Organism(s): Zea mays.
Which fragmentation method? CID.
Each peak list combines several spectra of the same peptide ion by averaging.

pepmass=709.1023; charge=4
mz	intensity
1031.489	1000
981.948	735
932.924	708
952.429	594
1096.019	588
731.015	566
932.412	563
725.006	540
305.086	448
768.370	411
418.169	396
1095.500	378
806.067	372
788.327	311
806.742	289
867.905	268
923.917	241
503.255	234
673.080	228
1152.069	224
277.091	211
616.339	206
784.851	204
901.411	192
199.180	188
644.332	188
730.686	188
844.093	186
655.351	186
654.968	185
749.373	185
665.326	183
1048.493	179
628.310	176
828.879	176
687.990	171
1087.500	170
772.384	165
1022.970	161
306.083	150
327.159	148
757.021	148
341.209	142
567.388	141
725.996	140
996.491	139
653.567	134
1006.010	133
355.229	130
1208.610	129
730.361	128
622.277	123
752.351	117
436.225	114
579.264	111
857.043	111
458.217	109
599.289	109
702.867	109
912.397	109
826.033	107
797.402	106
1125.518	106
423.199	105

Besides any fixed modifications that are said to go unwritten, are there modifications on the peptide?
Yes. On the peptide: carbamidomethylation on C3 and carbamidomethylation on C19.

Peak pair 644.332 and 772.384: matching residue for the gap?
The separation is 128.052, consistent with glutamine (Q) at residue mass 128.059.

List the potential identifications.
* SGC[+57.0215]ILLQVVEGNRPDFFLC[+57.0215]NTHTR - 0.99

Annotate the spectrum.
277.091 = a3 | 305.086 = b3 | 341.209 = internal-LQV | 355.229 = internal-LLQ | 418.169 = b4 | 616.339 = a6 | 628.310 = y5 | 644.332 = b6 | 654.968 = y16^3 | 673.080 = y22^4 | 687.990 = y17^3 | 730.686 = y18^3 | 768.370 = y19^3 | 772.384 = b7 | 788.327 = y6 | 806.067 = y20^3 | 867.905 = y14^2 | 901.411 = y7 | 923.917 = y15-NH3^2 | 932.412 = y15^2 | 932.924 = y15^2+i | 981.948 = y16^2 | 1022.970 = y17-NH3^2 | 1031.489 = y17^2 | 1048.493 = y8 | 1095.500 = y18^2 | 1096.019 = y18^2+i | 1152.069 = y19^2 | 1208.610 = y20^2